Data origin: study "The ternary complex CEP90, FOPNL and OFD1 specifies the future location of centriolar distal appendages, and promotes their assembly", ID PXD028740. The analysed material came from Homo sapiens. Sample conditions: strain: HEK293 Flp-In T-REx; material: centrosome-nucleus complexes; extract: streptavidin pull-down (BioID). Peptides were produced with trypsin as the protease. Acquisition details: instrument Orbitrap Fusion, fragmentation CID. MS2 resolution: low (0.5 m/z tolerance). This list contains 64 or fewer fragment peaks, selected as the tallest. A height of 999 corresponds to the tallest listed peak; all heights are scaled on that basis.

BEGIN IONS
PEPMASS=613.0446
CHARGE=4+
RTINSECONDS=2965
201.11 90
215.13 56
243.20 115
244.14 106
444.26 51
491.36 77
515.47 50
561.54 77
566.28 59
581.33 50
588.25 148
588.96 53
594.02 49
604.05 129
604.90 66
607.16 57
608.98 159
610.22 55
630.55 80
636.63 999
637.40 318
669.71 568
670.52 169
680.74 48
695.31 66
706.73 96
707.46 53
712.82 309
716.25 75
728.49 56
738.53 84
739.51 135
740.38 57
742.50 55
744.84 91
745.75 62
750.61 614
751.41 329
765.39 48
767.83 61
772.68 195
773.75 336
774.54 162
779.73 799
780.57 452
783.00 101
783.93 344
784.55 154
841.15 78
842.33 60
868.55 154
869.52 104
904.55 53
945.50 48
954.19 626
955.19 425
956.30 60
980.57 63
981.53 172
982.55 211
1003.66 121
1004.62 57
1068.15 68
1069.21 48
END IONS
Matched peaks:
201.11	b2
444.26	b4
566.28	y4
604.05	y15^3
636.63	y16^3
669.71	y17^3
712.82	y18^3
750.61	y19^3
772.68	y13^2
773.75	b14^2
779.73	y20^3
841.15	y14^2
904.55	y7
954.19	y16^2
1068.15	y18^2
Rank 1: ISNEVPEHPC(cam)VSPVSNHVYER (confidence 0.99)
Protein match: Pre-mRNA-processing factor 19 (PRPF19, Q9UMS4); Species: Homo sapiens; Cleavage: one end was not made by the enzyme; Order not fixed by the main ion series: P9-V14, S15-H17, V18-R21